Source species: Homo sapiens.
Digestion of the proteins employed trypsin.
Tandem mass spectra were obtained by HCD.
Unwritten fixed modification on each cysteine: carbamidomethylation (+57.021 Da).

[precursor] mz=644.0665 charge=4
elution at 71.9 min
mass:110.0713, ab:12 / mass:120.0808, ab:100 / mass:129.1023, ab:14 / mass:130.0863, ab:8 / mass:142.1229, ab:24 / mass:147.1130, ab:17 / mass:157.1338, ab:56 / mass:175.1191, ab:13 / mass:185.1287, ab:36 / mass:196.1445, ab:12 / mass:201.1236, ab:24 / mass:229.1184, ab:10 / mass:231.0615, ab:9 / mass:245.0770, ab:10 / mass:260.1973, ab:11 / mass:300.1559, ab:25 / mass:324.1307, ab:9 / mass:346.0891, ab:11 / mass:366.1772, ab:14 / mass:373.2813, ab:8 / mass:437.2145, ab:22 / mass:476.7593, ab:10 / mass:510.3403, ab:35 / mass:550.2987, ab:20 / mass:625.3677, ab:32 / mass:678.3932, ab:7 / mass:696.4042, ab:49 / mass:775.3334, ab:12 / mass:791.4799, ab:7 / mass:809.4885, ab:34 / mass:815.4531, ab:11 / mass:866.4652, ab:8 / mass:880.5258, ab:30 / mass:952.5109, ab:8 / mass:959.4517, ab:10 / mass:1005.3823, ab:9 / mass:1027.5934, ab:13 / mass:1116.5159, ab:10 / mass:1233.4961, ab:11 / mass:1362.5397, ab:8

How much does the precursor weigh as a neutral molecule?
2572.237 Da, where the mass equals 4 times (m/z − 1.00728).

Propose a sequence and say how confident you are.
  LADIDKDGMLDDDEFALAN(+0.98)HLIK - 99%

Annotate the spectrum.
110.0713 H immonium | 120.0808 F immonium | 129.1023 y1-H2O | 130.0863 y1-NH3 | 147.1130 y1 | 157.1338 a2 | 185.1287 b2 | 201.1236 internal DI-CO | 229.1184 internal DI | 231.0615 internal DD | 245.0770 internal DE | 260.1973 y2 | 300.1559 b3 | 324.1307 internal AN(+0.98)H | 346.0891 internal DDD | 366.1772 internal N(+0.98)HL | 373.2813 y3 | 437.2145 internal LAN(+0.98)H | 510.3403 y4 | 625.3677 y5 | 696.4042 y6 | 809.4885 y7 | 880.5258 y8 | 959.4517 b9 | 1027.5934 y9

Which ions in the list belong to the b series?
b2, b3 and b9.

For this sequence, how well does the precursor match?
The error is +0.1 ppm, given a calculated m/z of 644.0664.

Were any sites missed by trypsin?
1 altogether: after K6.